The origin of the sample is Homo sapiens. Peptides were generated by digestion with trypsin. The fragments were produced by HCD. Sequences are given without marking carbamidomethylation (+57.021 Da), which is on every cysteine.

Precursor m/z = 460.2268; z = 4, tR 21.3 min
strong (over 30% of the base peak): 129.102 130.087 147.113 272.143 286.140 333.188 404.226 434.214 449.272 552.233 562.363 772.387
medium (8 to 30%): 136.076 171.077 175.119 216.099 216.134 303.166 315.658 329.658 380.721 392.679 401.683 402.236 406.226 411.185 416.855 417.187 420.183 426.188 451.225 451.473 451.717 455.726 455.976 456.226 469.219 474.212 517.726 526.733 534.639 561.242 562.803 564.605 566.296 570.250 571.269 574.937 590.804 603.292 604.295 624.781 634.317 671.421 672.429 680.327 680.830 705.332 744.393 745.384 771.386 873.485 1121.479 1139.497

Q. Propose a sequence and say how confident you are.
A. [+43.0058]-RFSHSGSYSSHISSKK
Conf.: 90%

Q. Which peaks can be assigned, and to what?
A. 129.10 -> y1-H2O, 449.27 -> y4, 147.11 -> y1, 286.14 -> b4^2, 130.09 -> y1-NH3, 562.36 -> y5, 434.21 -> b3, 136.08 -> Imm-Y, 571.27 -> b4, 455.98 -> prec-NH3^4, 517.73 -> b9-H2O^2, 456.23 -> prec-NH3^4 M+1, 216.13 -> y4-H2O^2, 455.73 -> prec-H2O^4, 417.19 -> b3-NH3, 1121.48 -> b10-H2O, 392.68 -> b7-H2O^2, 561.24 -> b10-H2O^2, 401.68 -> b7^2, 1139.50 -> b10, 329.66 -> b5^2, 634.32 -> y12^2, 426.19 -> b11^3, 526.73 -> b9^2, 406.23 -> a3, 564.61 -> b15^3, 474.21 -> b8-H2O^2, 570.25 -> b10^2, 590.80 -> y11^2, 873.49 -> y8, 303.17 -> int(SSK)

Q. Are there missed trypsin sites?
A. The chain stayed uncut after R1 and K15, which makes 2.